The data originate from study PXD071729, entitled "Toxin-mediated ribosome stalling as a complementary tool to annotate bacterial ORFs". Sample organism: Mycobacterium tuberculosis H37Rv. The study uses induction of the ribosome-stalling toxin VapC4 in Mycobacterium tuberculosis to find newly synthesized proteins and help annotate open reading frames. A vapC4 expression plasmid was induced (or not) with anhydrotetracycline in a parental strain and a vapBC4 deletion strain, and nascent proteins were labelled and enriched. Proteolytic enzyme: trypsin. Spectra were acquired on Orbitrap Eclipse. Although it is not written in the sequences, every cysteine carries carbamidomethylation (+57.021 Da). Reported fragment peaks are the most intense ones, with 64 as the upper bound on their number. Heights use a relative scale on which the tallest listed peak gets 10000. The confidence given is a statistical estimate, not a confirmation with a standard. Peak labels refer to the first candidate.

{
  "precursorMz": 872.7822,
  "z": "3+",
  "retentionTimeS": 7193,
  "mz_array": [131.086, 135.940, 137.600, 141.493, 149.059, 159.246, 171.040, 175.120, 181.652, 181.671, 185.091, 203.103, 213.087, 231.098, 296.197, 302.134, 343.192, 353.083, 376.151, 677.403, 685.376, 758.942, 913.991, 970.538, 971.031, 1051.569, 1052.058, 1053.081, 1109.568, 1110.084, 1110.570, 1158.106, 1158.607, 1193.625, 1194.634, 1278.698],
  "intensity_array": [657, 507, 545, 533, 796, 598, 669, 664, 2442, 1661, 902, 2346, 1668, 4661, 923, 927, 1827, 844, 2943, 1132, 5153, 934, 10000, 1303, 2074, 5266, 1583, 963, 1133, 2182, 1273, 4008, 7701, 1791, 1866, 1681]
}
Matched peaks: {"175.120": "y1 +R", "685.376": "y6", "343.192": "y6^2+", "913.991": "y17^2+", "970.538": "y18^2+ +L", "1052.058": "y19^2+ +Y", "1109.568": "y20^2+ +D", "1158.106": "y21^2+ +P", "1193.625": "y22^2+ +A", "231.098": "b2 +TE", "302.134": "b3 +A", "213.087": "b2-18", "203.103": "a2", "296.197": "int(PVV)", "376.151": "int(PDY)", "1158.607": "y21^2+ isotope"}
Suggested sequence: TEAPDYLPVVLEFAATVDPEAGRR (90%)
Molecular formula: C117H182N30O38 | Intensity explained: 64% | Bonds covered: 8 of 23 | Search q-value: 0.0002 | Observed mass: 2615.325 Da | Order taken from the database: T1-E2, P8-D18, P19-R23